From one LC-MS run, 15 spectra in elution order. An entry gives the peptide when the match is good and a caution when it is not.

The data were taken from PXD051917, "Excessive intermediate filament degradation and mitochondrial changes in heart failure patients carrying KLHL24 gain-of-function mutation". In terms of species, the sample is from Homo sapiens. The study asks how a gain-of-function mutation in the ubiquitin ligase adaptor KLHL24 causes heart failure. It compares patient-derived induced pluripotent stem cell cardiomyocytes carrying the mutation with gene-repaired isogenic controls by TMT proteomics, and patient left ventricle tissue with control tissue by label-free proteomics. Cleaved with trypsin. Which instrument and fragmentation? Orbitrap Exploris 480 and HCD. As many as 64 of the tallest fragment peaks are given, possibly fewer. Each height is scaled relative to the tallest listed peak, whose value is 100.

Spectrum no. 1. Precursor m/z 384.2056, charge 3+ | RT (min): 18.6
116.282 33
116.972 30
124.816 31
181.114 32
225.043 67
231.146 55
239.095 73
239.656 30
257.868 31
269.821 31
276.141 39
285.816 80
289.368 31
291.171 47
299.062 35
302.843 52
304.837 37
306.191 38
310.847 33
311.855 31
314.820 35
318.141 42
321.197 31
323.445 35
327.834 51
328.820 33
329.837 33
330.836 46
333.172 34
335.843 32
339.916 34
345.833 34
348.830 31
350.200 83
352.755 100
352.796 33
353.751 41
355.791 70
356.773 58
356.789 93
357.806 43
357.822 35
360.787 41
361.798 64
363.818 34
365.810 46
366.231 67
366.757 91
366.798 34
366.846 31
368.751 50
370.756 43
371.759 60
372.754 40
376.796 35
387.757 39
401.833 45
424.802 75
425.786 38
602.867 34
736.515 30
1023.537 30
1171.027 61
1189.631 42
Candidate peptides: not identified
Measured neutral mass: 1149.595 Da

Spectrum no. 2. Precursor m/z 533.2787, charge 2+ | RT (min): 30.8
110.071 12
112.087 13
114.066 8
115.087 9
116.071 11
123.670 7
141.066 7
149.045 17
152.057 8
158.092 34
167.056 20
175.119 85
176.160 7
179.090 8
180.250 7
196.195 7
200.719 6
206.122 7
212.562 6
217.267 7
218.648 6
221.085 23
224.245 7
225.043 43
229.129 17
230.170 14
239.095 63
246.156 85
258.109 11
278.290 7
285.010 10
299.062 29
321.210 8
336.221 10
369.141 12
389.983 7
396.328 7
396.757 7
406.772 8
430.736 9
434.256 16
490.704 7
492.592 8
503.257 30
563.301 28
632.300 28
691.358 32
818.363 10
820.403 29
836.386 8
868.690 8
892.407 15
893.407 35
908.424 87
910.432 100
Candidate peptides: not identified
Measured neutral mass: 1064.543 Da

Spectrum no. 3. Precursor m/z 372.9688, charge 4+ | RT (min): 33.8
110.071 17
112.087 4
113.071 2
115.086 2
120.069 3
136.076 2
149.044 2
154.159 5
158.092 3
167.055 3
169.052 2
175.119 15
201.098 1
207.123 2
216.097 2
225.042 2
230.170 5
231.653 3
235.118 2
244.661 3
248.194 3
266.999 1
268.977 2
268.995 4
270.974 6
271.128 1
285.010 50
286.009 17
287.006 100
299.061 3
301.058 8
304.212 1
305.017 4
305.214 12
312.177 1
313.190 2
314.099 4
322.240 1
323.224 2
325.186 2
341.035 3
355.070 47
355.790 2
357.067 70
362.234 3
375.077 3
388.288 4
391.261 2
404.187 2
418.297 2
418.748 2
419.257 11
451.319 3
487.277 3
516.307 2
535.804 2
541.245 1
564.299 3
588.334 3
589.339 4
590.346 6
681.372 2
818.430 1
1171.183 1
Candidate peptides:
1. (tmtpro)-NPNDK(tmtpro)HR [possible, 55%]
2. another sequence or form [possible, 45%]
Measured neutral mass: 1487.846 Da
Fragment ions: 175.119 [y(1) +R], 312.177 [y(2) +H], 487.277 [y(5)^2+ +NDK(tmtpro)], 325.186 [y(5)^3+], 535.804 [y(6)^2+ +P], 419.257 [b(1) +(tmtpro)-N], 516.307 [b(2) +P], 589.339 [b(5)^2+ +NDK(tmtpro)], 158.092 [y(1)-NH3], 391.261 [a(1)], 110.071 [imm(H)], 112.087 [imm(R-NH3)], 305.214 [cleaved tag]

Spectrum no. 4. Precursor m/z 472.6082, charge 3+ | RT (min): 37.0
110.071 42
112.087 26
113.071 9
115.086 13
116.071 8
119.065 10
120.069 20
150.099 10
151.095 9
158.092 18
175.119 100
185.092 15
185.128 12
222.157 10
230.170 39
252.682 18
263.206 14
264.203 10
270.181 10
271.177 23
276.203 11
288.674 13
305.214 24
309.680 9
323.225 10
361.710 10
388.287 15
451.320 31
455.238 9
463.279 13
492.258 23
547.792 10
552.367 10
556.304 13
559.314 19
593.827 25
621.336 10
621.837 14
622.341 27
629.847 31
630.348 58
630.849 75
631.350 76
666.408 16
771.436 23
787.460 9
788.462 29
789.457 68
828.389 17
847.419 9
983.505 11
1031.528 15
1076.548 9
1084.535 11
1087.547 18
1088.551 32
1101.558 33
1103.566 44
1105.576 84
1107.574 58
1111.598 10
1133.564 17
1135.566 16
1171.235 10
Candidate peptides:
1. (tmtpro)-RDSSGGTK(tmtpro) [likely, 70%]
2. another sequence or form [unlikely, 30%]
Measured neutral mass: 1414.803 Da
Fragment ions: 451.320 [y(1) +K(tmtpro)], 552.367 [y(2) +T], 666.408 [y(4) +GG], 288.674 [b(2)^2+ +(tmtpro)-RD], 559.314 [b(2)-NH3], 847.419 [b(6)-NH3], 112.087 [imm(R-NH3)], 305.214 [cleaved tag]

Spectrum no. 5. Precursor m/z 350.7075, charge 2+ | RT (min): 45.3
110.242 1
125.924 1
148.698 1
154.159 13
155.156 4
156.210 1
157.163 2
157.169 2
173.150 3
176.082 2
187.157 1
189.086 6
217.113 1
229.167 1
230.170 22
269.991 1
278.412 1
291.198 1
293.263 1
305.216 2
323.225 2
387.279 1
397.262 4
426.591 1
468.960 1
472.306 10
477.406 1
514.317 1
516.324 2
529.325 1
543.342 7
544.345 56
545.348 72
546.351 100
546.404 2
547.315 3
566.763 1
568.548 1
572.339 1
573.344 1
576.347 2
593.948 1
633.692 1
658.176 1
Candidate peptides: not identified
Measured neutral mass: 699.400 Da

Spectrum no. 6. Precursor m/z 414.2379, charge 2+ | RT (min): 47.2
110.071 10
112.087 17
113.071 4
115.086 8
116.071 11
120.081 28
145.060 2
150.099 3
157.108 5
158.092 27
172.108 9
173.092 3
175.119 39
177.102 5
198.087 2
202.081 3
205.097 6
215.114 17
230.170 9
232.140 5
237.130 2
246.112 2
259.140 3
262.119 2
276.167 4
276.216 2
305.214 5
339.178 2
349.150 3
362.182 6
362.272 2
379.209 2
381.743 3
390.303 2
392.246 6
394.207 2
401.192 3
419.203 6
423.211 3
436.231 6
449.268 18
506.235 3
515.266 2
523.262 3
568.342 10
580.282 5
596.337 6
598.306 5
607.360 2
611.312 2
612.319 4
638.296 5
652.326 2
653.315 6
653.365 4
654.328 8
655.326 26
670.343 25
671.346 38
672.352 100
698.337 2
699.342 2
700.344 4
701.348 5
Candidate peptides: unknown
Measured neutral mass: 826.461 Da

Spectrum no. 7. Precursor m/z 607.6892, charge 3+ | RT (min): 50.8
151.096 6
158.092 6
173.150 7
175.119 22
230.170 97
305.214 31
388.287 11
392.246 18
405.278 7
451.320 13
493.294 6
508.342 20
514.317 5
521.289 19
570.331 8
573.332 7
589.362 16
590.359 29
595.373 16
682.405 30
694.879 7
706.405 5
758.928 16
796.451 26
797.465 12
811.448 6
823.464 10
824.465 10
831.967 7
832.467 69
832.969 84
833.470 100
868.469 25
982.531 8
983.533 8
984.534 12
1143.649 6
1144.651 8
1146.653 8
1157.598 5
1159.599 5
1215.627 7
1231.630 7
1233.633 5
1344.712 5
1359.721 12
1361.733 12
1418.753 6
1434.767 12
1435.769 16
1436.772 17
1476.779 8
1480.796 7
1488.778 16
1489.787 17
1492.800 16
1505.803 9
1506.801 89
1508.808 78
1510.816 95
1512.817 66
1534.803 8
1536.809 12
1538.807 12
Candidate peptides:
1. (tmtpro)-SEK(tmtpro)DTNSK(tmtpro) [possible, 55%]
2. another sequence or form [possible, 45%]
Measured neutral mass: 1820.046 Da
Fragment ions: 451.320 [y(1) +K(tmtpro)], 868.469 [y(5)], 392.246 [b(1) +(tmtpro)-S], 521.289 [b(2) +E], 706.405 [y(7)-H2O^2+], 493.294 [a(2)], 305.214 [cleaved tag]

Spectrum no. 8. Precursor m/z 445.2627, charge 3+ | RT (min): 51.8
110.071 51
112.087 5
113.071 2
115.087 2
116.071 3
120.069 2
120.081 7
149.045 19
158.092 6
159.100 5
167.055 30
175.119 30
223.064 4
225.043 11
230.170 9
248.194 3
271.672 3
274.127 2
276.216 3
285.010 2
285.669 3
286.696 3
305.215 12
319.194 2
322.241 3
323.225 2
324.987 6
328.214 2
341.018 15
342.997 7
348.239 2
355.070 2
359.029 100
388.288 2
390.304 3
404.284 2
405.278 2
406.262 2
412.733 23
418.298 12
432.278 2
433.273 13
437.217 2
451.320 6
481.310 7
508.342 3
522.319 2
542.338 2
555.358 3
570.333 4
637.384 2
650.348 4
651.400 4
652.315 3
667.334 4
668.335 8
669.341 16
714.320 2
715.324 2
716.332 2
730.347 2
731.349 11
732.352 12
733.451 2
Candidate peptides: no reliable match
Measured neutral mass: 1332.766 Da

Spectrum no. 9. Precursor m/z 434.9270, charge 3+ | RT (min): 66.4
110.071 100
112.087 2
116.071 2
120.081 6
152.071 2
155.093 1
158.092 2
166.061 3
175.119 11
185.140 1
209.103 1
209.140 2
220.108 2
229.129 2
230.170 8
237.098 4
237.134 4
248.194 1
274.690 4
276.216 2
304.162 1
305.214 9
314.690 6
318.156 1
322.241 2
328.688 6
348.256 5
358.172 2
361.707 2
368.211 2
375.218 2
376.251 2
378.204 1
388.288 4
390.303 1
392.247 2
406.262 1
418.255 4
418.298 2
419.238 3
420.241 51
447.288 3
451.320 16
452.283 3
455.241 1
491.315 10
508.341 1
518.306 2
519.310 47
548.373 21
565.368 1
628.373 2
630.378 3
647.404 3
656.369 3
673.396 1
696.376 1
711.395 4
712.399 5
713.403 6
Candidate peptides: none found
Measured neutral mass: 1301.759 Da

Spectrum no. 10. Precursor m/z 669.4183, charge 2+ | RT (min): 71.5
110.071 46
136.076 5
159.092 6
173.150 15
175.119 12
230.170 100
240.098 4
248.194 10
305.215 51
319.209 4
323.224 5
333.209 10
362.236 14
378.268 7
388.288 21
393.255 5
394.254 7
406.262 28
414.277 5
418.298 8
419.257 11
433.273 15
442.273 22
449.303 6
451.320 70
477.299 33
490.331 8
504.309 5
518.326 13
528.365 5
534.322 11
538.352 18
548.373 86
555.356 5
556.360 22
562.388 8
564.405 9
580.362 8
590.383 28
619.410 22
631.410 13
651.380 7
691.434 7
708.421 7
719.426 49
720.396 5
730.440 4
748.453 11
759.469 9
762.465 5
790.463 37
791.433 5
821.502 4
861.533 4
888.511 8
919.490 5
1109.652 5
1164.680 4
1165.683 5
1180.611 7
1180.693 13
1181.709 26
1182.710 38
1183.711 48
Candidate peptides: no reliable match
Measured neutral mass: 1336.822 Da

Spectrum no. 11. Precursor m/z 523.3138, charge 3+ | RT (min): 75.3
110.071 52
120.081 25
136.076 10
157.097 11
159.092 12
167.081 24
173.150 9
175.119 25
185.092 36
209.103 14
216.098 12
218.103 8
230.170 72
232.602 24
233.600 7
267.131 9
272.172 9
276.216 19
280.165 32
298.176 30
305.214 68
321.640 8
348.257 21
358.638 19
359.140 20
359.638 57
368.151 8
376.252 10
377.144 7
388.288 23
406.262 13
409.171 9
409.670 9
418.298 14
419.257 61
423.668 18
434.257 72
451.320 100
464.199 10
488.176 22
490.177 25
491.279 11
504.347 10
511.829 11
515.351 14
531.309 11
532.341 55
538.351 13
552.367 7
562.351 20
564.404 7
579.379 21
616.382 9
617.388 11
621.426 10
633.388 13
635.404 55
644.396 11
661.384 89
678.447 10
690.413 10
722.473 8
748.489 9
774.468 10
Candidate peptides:
1. (tmtpro)-NLEISQQK(tmtpro) [probable, 85%]
2. another sequence or form [unlikely, 15%]
Mods: a TMTpro tag on the N-terminus and a TMTpro tag on K8 | Formula: C56[13C]14H120N14[15N]4O21 | Calculated monoisotopic mass: 1566.9227 Da | Mass error: -2.0 ppm | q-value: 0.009 | Protein's organism: Homo sapiens | Measured neutral mass: 1566.920 Da
Fragment ions: 451.320 [y(1) +K(tmtpro)], 579.379 [y(2) +Q], 419.257 [b(1) +(tmtpro)-N], 532.341 [b(2) +L], 661.384 [b(3) +E], 774.468 [b(4) +I], 562.351 [y(2)-NH3], 690.413 [y(3)-NH3], 504.347 [a(2)], 633.388 [a(3)], 305.214 [cleaved tag]

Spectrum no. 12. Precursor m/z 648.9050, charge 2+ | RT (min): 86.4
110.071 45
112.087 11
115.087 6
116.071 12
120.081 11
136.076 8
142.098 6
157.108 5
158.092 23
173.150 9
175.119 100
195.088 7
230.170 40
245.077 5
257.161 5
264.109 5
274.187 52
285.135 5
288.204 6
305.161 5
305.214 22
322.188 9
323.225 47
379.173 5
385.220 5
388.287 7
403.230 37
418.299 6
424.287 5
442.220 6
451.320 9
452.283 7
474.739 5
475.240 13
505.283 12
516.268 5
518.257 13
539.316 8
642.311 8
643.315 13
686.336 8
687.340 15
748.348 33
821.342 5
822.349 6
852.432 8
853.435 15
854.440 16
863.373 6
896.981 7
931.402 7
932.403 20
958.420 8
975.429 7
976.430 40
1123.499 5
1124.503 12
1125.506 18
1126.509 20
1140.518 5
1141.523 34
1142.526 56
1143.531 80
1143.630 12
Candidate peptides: unidentified
Measured neutral mass: 1295.795 Da

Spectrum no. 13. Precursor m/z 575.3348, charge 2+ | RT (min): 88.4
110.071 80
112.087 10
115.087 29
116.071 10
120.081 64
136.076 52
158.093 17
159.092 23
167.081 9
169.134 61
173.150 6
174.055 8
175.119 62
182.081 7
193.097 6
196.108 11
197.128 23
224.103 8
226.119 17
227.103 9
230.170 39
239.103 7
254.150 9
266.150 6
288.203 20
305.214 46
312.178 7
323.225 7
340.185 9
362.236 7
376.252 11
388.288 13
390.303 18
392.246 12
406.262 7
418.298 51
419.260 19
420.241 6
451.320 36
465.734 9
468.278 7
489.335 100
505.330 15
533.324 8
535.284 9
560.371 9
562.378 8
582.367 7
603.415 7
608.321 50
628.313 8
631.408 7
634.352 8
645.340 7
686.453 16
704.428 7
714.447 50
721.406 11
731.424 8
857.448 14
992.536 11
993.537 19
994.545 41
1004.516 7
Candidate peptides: no confident match
Measured neutral mass: 1148.655 Da

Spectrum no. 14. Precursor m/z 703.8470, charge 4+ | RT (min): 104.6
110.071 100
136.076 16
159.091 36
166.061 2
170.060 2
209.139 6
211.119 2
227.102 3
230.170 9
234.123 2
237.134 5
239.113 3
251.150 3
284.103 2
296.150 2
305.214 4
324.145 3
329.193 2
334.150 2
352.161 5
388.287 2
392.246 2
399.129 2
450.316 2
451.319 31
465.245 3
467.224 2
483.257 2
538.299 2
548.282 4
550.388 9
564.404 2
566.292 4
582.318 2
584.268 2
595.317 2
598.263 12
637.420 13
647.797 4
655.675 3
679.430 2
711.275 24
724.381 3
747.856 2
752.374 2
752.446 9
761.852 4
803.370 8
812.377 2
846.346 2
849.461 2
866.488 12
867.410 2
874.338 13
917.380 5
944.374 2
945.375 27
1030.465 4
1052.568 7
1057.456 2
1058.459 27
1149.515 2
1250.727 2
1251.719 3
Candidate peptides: no reliable match
Measured neutral mass: 2811.359 Da

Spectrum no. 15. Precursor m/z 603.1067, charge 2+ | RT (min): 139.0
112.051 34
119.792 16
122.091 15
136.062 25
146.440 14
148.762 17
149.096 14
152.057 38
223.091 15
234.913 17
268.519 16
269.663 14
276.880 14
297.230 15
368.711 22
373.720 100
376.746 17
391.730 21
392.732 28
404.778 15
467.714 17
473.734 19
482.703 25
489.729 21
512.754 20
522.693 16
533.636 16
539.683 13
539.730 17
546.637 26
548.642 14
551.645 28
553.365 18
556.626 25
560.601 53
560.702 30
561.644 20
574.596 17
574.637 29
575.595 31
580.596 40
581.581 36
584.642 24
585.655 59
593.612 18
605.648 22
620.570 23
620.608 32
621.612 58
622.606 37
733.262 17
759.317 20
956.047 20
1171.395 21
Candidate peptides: no peptide assigned
Measured neutral mass: 1204.199 Da